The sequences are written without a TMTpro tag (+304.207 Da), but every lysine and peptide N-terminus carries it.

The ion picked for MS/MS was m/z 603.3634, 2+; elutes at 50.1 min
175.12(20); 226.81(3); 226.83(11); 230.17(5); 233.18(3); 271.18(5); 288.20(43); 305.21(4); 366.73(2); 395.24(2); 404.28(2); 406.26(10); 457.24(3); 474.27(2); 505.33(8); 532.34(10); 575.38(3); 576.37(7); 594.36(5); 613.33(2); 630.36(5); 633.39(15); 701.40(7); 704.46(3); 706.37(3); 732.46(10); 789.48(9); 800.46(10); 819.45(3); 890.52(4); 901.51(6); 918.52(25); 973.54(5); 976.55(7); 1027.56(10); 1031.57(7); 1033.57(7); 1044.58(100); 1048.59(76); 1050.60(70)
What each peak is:
ion	m/z
y1 +R	175.12
y2 +I	288.20
y4 +GE	474.27
y6 +GV	630.36
y7 +A	701.40
y8 +V	800.46
b1 +T	406.26
b2 +V	505.33
b3 +A	576.37
b4 +G	633.39
b5 +V	732.46
b6 +G	789.48
b7 +E	918.52
y2-NH3	271.18
y4-NH3	457.24
y6-NH3	613.33
a5	704.46
a7	890.52
p-H2O^2	594.36
tag ion	305.21
Best match: TVAGVGEIR (99%)
PTMs: only the fixed ones
Calculated mass: 1204.7100 Da
Precursor mass error: +1.8 ppm
Bonds covered: 8 of 8
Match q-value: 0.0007
Source protein: Mechanosensitive ion channel MscS domain-containing protein (Bd2063, Q6MLE8)
Position in protein: 272-280
Species: Bdellovibrio bacteriovorus
Observed mass: 1204.712 Da
Order not shown by the fragments: none

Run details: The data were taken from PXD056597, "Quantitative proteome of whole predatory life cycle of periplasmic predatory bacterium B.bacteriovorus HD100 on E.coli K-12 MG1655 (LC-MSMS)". Sample organism: Bdellovibrio bacteriovorus HD100. Conditions of this sample: strain: HD100 and K-12 MG1655; material: cell pellet; genotype: wild type; medium: Ca/HEPES buffer. enzyme=trypsin. Acquisition instrument: Orbitrap Fusion Lumos.